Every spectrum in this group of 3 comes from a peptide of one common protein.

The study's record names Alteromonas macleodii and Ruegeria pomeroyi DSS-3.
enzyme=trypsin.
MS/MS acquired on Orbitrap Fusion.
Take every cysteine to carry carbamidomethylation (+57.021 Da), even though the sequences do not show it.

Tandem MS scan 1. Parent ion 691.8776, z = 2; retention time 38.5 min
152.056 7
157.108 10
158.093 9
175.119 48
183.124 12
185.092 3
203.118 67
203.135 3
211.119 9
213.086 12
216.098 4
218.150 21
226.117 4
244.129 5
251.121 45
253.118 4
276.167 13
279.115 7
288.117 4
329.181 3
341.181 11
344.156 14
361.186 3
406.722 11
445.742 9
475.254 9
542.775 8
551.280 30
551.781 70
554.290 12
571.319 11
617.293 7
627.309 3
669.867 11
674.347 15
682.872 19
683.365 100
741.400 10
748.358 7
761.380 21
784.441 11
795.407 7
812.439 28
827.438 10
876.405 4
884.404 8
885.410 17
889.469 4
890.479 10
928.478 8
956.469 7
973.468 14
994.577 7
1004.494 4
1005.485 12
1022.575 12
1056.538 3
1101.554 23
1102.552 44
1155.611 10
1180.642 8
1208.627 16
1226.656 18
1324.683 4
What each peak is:
m/z 175.12: y1 +R
m/z 361.19: y3 +GE
m/z 571.32: y5 +PI
m/z 827.44: y8 +GQA
m/z 928.48: y9 +T
m/z 1056.54: y10 +Q
m/z 1155.61: y11 +V
m/z 1226.66: y12 +A
m/z 741.40: b7
m/z 812.44: b8 +A
m/z 406.72: b8(2+)
m/z 1022.58: b10 +PI
m/z 1208.63: b12 +GE
m/z 157.11: y1-H2O
m/z 158.09: y1-NH3
m/z 344.16: y3-NH3
m/z 554.29: y5-NH3
m/z 211.12: b2-NH3
m/z 795.41: b8-NH3
m/z 784.44: a8
m/z 994.58: a10
m/z 1180.64: a12
m/z 682.87: precursor-H2O(2+)
m/z 683.37: precursor-NH3(2+)
m/z 329.18: internal-VQT
Leading candidate: RAVQTGQAPIGER, probability 0.99
Probable co-eluting peptide: FMPDKSAQGAEAK (2+), giving y2 218.15, b2 279.12, y5 475.25, y7 674.35, y8 761.38, y9 889.47, y11 1101.55

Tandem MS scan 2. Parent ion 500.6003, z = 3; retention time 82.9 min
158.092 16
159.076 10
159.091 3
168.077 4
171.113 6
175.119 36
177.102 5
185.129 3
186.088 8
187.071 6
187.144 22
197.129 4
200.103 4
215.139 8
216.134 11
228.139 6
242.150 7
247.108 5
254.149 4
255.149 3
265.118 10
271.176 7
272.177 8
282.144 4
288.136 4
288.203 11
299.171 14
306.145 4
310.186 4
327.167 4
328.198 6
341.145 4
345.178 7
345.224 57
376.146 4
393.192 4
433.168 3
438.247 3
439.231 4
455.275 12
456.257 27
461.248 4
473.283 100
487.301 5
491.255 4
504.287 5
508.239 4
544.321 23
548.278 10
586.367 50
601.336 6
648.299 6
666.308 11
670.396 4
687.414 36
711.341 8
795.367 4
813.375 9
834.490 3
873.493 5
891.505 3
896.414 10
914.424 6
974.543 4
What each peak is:
m/z 175.12: y1 +R
m/z 288.20: y2 +L
m/z 345.22: y3 +G
m/z 473.28: y4 +Q
m/z 586.37: y5 +L
m/z 687.41: y6 +T
m/z 834.49: y7 +F
m/z 891.51: y8 +G
m/z 216.13: b2 +SK
m/z 345.18: b3 +E
m/z 508.24: b4 +Y
m/z 666.31: b6 +TG
m/z 813.38: b7 +F
m/z 914.42: b8 +T
m/z 158.09: y1-NH3
m/z 271.18: y2-NH3
m/z 328.20: y3-NH3
m/z 455.28: y4-H2O
m/z 456.26: y4-NH3
m/z 873.49: y8-H2O
m/z 974.54: y9-H2O
m/z 327.17: b3-H2O
m/z 648.30: b6-H2O
m/z 795.37: b7-H2O
m/z 896.41: b8-H2O
m/z 159.08: internal-TG
m/z 171.11: internal-GL
m/z 186.09: internal-QG
m/z 187.14: internal-TL-CO
m/z 197.13: internal-TL-H2O
m/z 215.14: internal-TL
m/z 242.15: internal-LQ
m/z 247.11: internal-YT-H2O
m/z 265.12: internal-YT
m/z 288.14: internal-TGF-H2O
m/z 299.17: internal-LQG
m/z 306.15: internal-TGF
Leading candidate: SKEYTGFTLQGLR, probability 0.99

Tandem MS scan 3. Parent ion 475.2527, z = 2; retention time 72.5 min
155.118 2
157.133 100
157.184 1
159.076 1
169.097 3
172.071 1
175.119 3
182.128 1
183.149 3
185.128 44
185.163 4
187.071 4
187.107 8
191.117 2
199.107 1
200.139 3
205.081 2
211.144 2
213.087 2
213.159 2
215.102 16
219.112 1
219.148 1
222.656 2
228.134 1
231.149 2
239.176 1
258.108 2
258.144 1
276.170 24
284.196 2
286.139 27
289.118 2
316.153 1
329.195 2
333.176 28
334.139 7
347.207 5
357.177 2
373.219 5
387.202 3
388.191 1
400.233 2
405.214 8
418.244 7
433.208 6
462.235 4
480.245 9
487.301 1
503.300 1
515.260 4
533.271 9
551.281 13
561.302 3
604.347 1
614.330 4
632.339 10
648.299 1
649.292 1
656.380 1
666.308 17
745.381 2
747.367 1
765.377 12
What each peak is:
m/z 205.08: y2 +AD
m/z 333.18: y3 +K
m/z 480.25: y4 +F
m/z 551.28: y5 +A
m/z 666.31: y6 +D
m/z 765.38: y7 +V
m/z 185.13: b2 +AI
m/z 284.20: b3 +V
m/z 373.22: b7(2+)
m/z 187.07: y2-H2O
m/z 316.15: y3-NH3
m/z 462.24: y4-H2O
m/z 533.27: y5-H2O
m/z 648.30: y6-H2O
m/z 747.37: y7-H2O
m/z 157.13: a2
m/z 185.16: internal-IV-CO
m/z 187.11: internal-VD-CO
m/z 191.12: internal-AF-CO
m/z 200.14: internal-KA
m/z 213.16: internal-IV
m/z 215.10: internal-VD
m/z 219.11: internal-AF
m/z 276.17: internal-FK
m/z 286.14: internal-VDA
m/z 334.14: internal-DAF
m/z 347.21: internal-AFK
m/z 418.24: internal-AFKA
m/z 433.21: internal-VDAF
Leading candidate: AIVDAFKAD, probability 0.99

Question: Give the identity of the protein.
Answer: Bacterial extracellular solute-binding protein, family 7 (SPO3665, Q5LM98, Ruegeria pomeroyi).

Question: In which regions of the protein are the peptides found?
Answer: RAVQTGQAPIGER (75-87), SKEYTGFTLQGLR (266-278), AIVDAFKAD (316-324).

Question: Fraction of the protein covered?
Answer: Coverage by residue: 35 of 324 (11%).